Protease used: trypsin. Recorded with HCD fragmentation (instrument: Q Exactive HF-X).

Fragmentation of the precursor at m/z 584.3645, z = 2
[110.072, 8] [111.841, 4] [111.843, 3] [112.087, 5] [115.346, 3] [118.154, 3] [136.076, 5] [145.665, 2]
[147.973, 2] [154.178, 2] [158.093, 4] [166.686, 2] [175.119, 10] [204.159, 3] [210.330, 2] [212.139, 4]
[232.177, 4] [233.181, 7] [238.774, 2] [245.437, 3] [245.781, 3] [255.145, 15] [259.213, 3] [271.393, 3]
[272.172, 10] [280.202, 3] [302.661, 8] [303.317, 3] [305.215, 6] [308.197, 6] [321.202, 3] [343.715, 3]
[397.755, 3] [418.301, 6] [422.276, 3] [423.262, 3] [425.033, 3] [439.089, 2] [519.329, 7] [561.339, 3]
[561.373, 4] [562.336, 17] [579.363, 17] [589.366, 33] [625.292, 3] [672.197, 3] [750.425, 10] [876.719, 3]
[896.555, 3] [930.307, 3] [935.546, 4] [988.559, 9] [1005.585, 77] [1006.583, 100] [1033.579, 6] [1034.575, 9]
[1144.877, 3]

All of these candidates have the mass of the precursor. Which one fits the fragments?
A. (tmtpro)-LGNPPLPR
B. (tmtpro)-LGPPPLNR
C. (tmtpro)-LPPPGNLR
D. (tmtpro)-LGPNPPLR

Best fit: A
Tally of matched b and y ions: 7 for A, 3 for B, 3 for C and 3 for D.

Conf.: 0.85
Peak identities:
175.119 y1
272.172 y2
579.363 y5
750.425 y7
418.301 b1
589.366 b3
896.555 b6
158.093 y1-NH3
255.145 y2-NH3
562.336 y5-NH3
561.373 a3
308.197 internal-PPL
112.087 imm. R-NH3
305.215 whole tag